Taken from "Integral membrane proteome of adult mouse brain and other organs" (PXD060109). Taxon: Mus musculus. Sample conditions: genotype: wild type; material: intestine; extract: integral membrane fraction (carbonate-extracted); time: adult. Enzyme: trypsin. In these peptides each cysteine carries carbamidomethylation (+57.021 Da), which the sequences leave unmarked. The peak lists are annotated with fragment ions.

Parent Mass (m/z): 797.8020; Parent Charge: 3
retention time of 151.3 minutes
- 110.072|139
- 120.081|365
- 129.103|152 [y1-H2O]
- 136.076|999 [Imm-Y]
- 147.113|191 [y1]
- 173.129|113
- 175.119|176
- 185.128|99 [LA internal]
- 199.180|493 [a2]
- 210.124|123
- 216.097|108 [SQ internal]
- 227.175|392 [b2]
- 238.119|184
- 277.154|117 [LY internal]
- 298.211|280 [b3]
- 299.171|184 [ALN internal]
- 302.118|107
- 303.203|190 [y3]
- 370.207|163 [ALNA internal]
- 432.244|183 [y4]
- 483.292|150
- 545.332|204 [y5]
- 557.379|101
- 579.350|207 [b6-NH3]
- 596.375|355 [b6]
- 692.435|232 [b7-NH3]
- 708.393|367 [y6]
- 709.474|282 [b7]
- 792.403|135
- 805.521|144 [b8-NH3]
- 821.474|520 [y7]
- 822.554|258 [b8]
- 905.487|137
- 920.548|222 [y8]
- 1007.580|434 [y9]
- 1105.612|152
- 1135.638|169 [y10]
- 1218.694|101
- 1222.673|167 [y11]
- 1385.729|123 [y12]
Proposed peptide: ILALNALILAYSQSVLYLEGVK [confident, 99%]
Formula: C113H187N25O31
Bond coverage: 16 of 21
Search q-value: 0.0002
Precursor neutral mass: 2390.384 Da